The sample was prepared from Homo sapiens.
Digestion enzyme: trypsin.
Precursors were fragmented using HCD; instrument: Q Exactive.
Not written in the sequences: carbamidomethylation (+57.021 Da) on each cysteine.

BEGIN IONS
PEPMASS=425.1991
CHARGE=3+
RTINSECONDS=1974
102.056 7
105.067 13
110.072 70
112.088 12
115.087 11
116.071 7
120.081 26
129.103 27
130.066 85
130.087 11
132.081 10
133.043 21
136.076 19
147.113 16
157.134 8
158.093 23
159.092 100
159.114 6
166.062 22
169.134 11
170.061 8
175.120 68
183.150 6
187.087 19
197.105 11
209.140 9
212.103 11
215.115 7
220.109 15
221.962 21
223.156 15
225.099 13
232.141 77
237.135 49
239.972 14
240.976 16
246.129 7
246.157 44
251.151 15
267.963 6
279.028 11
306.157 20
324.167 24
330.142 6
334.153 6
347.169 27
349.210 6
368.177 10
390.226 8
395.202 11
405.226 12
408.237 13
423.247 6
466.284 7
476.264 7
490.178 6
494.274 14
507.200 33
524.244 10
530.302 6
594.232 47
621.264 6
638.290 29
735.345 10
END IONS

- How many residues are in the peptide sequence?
  It has 11 residues.

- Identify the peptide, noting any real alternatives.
  VHSVAWSCDGR [0.99]

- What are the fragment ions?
  175.120 → y1
232.141 → y2
347.169 → y3
507.200 → y4
594.232 → y5
237.135 → b2
324.167 → b3
494.274 → b5
158.093 → y1-NH3
215.115 → y2-NH3
330.142 → y3-NH3
490.178 → y4-NH3
306.157 → b3-H2O
405.226 → b4-H2O
476.264 → b5-H2O
209.140 → a2
197.105 → HS-CO internal
225.099 → HS internal
395.202 → HSVA internal
110.072 → immonium H
112.088 → immonium R-NH3
133.043 → immonium C(cam)
159.092 → immonium W

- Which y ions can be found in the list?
  y1, y2, y3, y4 and y5.

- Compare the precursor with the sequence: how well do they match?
  The theoretical value, m/z 425.1963, yields a relative error of +6.7 ppm.

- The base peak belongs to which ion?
  Identity of m/z 159.092: immonium W - the immonium ion of tryptophan.